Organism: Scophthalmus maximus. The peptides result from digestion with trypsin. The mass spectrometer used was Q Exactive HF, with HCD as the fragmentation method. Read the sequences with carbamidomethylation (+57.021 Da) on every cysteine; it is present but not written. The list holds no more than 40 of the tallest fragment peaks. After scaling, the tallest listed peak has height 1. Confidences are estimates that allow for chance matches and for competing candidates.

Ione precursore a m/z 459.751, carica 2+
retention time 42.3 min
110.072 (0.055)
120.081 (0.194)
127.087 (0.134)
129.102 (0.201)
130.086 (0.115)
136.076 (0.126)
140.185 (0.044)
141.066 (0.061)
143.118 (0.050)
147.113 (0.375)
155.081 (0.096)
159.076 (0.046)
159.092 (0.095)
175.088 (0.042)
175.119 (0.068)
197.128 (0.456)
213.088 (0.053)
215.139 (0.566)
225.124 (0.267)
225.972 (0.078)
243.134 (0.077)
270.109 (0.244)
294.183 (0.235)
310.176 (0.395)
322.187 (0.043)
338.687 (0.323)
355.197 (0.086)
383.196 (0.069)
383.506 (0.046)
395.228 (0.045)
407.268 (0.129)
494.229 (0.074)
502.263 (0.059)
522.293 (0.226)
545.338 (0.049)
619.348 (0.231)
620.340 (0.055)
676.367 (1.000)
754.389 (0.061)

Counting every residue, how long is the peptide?
Residues: 8.

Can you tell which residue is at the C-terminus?
Lysine, K.

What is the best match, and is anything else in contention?
ELGPDLFK, 0.99

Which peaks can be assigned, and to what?
y1 at 147.113; y2 at 294.183; y3 at 407.268; y4 at 522.293; y5 at 619.348; y5(2+) at 310.176; y6 at 676.367; y6(2+) at 338.687; y7(2+) at 395.228; b2 at 243.134; y1-18 at 129.102; y1-17 at 130.086; b2-18 at 225.124; b5-18 at 494.229; a2 at 215.139; int(GP-28) at 127.087; int(GP) at 155.081; int(PD) at 213.088; int(GPD) at 270.109; int(LGPD) at 383.196; F immonium at 120.081

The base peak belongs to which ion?
Identity of m/z 676.367: y6 - the last 6 residues (GPDLFK), charge 1+.

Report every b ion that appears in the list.
b2.

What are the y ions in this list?
y1, y2, y3, y4, y5, y6 and y7.